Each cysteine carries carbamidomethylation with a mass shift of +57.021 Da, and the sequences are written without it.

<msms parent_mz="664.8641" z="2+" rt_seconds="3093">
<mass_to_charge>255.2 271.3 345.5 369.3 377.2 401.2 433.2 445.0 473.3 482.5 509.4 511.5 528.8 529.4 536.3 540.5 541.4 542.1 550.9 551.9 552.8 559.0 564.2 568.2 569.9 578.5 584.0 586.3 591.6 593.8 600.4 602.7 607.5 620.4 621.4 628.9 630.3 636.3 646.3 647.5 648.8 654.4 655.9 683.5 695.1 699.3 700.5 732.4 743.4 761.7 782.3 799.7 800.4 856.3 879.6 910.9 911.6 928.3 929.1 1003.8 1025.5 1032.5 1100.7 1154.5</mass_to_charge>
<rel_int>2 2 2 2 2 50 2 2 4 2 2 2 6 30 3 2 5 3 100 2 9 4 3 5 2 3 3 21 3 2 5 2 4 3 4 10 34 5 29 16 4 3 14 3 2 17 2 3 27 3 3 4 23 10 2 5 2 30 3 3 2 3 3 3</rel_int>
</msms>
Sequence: DLPFIITQPER - 99%
Modifications: none; Molecular formula: C61H97N15O18; Precursor mass error: +0.0 ppm; Share of listed intensity explained: 66%; Bond coverage: 8 of 10; Measured neutral mass: 1327.714 Da
Peak labels: y3 at 401.2, y4 at 529.4, y5 at 630.3, y6 at 743.4, y7 at 856.3, y9 at 1100.7, y9(2+) at 550.9, b4 at 473.3, b5 at 586.3, b6 at 699.3, b7 at 800.4, b8 at 928.3, b9 at 1025.5, b10 at 1154.5, b5-18 at 568.2, precursor-18(2+) at 655.9, b8 iso1 at 929.1

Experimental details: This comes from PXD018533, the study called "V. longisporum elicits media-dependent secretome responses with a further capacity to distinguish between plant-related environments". The sample was taken from Verticillium longisporum. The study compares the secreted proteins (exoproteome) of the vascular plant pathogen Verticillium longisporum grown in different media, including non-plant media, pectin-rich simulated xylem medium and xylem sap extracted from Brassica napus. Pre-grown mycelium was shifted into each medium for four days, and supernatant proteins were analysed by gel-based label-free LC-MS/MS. Sample conditions: strain: Vl43; material: culture supernatant (exoproteome); medium: simulated xylem medium; time: 4 days in test medium after 4 days pre-culture. Peptides were produced with trypsin as the protease. How were the spectra acquired? On LTQ Orbitrap Velos, using CID. Expect fragment mass errors of up to 0.5 m/z.